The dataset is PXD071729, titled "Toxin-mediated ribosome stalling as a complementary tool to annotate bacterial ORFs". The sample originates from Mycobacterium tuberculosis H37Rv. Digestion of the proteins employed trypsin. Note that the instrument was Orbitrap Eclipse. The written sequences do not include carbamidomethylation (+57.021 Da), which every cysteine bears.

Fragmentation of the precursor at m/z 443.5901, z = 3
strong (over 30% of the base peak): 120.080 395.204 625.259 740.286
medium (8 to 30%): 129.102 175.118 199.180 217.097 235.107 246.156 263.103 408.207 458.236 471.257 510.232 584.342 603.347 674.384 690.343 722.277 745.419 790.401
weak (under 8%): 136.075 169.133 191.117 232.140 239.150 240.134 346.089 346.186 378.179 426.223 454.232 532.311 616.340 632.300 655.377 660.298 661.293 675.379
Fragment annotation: 532.31 [y4], 603.35 [y5], 674.38 [y6], 745.42 [y7], 471.26 [b4], 584.34 [b5], 655.38 [b6], 129.10 [y1-H2O], 239.15 [b2-H2O], 240.13 [b2-NH3], 120.08 [b2-H2O(2+)], 454.23 [b4-NH3]
Interpretation: KQDVLAAAEQKK
Reliability: 0.90
Chemical formula: C57H101N17O19; Theoretical neutral mass: 1327.7460 Da; Intensity explained: 32%; Bonds covered: 5 of 11; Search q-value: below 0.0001; Species: Mycobacterium tuberculosis
Probably mixed in: FDDDYGR/2 at m/z 444.18, with 175.12 [y1], 232.14 [y2], 263.10 [b2], 395.20 [y3], 510.23 [y4], 625.26 [y5], 740.29 [y6]